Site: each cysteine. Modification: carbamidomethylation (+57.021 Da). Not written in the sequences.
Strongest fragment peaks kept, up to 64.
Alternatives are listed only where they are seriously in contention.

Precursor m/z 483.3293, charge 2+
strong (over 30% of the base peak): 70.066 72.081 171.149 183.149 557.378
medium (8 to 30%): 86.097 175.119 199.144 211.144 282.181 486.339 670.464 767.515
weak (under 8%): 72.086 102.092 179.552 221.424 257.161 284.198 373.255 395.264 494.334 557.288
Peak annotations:
y1 +R: 175.119
y3 +VV: 373.255
y4 +L: 486.339
y5 +A: 557.378
y6 +I: 670.464
y7 +P: 767.515
b2 +VV: 199.144
y2-NH3: 257.161
a2: 171.149
int. PI-CO: 183.149
int. PI: 211.144
int. PIA: 282.181
int. ALV: 284.198
int. PIAL: 395.264
int. PIALV: 494.334
imm(P): 70.066
imm(V): 72.081
imm(L/I): 86.097
Peptide call: VVPIALVVR
Conf.: 99%
Monoisotopic mass: 964.6433 Da
Bonds covered: 6 of 8
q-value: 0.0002
Residues the ladder does not order: none

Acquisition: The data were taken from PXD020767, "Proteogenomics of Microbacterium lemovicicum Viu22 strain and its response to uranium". Sampled organism(s): Microbacterium sp. LEw-1055. Digest: trypsin. For these measurements the instrument was Q Exactive HF.